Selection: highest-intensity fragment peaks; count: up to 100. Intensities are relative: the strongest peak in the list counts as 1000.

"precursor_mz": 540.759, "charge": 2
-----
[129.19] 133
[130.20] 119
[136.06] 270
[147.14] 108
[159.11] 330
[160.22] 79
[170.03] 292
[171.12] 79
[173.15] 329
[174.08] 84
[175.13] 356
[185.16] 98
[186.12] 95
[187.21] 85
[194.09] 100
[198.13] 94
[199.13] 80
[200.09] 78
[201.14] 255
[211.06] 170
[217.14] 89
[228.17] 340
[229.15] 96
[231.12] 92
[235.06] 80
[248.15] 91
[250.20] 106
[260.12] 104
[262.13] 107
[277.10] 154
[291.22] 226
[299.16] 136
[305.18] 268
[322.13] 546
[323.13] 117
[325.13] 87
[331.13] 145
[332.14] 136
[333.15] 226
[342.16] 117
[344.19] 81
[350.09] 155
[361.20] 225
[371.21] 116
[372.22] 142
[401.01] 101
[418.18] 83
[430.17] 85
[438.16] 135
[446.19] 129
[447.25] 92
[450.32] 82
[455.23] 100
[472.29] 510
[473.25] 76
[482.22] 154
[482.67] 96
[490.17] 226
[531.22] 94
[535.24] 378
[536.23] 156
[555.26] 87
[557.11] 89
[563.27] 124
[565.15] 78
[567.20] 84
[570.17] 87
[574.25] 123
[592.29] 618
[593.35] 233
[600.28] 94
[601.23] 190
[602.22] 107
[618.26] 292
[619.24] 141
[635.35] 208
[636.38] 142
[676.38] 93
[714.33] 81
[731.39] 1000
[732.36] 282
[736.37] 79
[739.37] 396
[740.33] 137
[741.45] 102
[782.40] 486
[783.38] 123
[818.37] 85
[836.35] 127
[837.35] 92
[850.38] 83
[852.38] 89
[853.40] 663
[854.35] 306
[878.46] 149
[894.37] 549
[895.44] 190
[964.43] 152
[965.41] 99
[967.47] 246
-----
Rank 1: WYLQEADR (prob. 0.99)
Calculated mass: 1079.5036 Da
Share of listed intensity explained: 26%
Backbone bonds with an ion: 6 of 7
Protein: Putative sensor protein (Tery_4298, Q10WT1)
Residues: 65-72
Taxon: Trichodesmium erythraeum
Residues the ladder does not order: A6-D7
Identified fragments:
136.06 imm. Y
175.13 y1
322.13 a2
350.09 b2
361.20 y3
490.17 y4
574.25 b4-NH3
600.28 y5-H2O
601.23 y5-NH3
618.26 y5
619.24 y5 13C
714.33 y6-NH3
731.39 y6
732.36 y6 13C
894.37 y7
895.44 y7 13C

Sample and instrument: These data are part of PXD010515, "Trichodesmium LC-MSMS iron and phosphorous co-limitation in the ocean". Source species: Trichodesmium erythraeum IMS101. Sample conditions: strain: IMS101. For digestion, trypsin was used. The measurements were made on Orbitrap Fusion. Fragments were measured at unit resolution, so match them within 0.5 m/z.